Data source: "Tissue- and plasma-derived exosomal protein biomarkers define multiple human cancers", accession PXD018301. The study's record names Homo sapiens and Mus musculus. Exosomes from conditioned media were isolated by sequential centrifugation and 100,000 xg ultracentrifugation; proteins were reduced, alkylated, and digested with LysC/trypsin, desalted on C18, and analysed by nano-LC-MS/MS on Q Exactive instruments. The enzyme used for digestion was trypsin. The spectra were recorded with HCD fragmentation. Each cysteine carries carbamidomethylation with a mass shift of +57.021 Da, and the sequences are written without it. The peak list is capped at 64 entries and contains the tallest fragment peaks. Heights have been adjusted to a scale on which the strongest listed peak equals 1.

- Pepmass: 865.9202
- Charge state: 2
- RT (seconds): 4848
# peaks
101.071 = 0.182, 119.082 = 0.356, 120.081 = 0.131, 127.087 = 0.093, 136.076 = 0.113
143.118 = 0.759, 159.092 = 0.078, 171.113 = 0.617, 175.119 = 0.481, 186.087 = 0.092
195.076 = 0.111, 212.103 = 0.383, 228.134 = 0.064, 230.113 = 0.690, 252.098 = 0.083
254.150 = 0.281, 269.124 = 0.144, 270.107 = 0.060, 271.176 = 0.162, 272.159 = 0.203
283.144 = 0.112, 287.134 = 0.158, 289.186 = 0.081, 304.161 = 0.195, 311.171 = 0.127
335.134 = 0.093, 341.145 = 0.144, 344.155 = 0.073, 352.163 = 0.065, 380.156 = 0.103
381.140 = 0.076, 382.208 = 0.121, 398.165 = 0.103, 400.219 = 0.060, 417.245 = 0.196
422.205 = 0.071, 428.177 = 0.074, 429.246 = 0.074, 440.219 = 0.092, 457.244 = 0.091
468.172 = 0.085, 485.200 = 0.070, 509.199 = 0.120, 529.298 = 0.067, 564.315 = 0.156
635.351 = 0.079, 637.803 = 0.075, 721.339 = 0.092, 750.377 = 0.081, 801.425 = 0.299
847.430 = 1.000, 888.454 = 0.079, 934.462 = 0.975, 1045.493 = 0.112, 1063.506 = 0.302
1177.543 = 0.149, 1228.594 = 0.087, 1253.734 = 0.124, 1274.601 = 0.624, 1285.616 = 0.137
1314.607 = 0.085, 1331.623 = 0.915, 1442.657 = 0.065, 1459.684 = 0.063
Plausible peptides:
1. GITQGPNESPS(fo)AFLER (prob. 90%)
Mods: formylation on S11 | Calculated monoisotopic mass: 1729.8271 Da | Precursor error: -0.7 ppm | Bond coverage: 14 of 15 | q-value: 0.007 | Precursor neutral mass: 1729.826 Da
Explained peaks: 175.119 is y1; 304.161 is y2; 417.245 is y3; 564.315 is y4; 635.351 is y5; 750.377 is y6; 847.430 is y7; 934.462 is y8; 1063.506 is y9; 1177.543 is y10; 1274.601 is y11; 637.803 is y11++; 1331.623 is y12; 1459.684 is y13; 171.113 is b2; 272.159 is b3; 400.219 is b4; 457.244 is b5; 1314.607 is b13; 287.134 is y2-NH3; 1045.493 is y9-H2O; 1442.657 is y13-NH3; 721.339 is y13-H2O++; 254.150 is b3-H2O; 382.208 is b4-H2O; 440.219 is b5-NH3; 143.118 is a2; 429.246 is a5; 186.087 is internal-QG; 212.103 is internal-PN; 230.113 is internal-TQ; 269.124 is internal-GPN; 341.145 is internal-PNE; 398.165 is internal-GPNE; 428.177 is internal-PNES; 101.071 is immonium Q; 120.081 is immonium F